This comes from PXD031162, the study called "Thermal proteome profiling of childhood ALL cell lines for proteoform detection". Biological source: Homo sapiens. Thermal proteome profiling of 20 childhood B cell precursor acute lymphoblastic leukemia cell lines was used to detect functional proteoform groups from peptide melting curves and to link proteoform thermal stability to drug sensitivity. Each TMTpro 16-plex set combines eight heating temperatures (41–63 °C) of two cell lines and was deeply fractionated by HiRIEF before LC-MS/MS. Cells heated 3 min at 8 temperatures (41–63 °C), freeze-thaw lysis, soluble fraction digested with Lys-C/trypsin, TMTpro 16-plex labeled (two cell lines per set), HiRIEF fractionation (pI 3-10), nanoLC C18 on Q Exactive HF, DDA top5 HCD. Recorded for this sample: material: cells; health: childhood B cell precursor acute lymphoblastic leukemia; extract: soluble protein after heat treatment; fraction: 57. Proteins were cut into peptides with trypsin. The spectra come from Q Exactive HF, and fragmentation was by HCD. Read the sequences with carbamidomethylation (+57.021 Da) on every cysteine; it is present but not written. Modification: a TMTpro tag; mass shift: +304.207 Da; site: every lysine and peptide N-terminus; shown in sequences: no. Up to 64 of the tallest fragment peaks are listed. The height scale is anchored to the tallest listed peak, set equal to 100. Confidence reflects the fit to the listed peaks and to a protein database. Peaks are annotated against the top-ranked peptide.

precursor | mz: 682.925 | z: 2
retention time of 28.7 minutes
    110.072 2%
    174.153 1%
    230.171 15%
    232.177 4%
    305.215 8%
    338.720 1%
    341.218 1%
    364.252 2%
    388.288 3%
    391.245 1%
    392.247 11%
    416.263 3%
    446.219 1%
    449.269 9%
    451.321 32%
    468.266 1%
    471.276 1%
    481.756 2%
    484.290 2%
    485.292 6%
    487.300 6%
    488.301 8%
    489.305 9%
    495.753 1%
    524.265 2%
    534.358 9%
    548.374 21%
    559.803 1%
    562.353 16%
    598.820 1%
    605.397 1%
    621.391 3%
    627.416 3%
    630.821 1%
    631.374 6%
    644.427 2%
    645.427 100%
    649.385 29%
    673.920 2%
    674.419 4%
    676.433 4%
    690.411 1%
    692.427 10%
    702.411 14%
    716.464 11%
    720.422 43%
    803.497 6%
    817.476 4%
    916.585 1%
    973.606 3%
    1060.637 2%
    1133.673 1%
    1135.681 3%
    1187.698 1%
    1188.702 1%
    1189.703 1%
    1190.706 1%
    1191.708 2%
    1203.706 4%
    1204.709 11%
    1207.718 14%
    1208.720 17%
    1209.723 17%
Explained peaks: 305.215 is whole tag, 364.252 is a1, 392.247 is b1, 449.269 is b2, 451.321 is y1, 487.300 is y7^2, 534.358 is a3, 548.374 is y2, 562.353 is b3, 621.391 is a4, 627.416 is y3-18, 631.374 is b4-18, 645.427 is y3, 649.385 is b4, 673.920 is p-18^2, 692.427 is a5, 702.411 is b5-18, 716.464 is y4, 720.422 is b5, 803.497 is y5, 817.476 is b6, 916.585 is y6, 973.606 is y7
Top hit: SGLSAPPK (99%)
Explained intensity: 69%; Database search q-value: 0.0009; Taxon: Homo sapiens; Observed mass: 1363.835 Da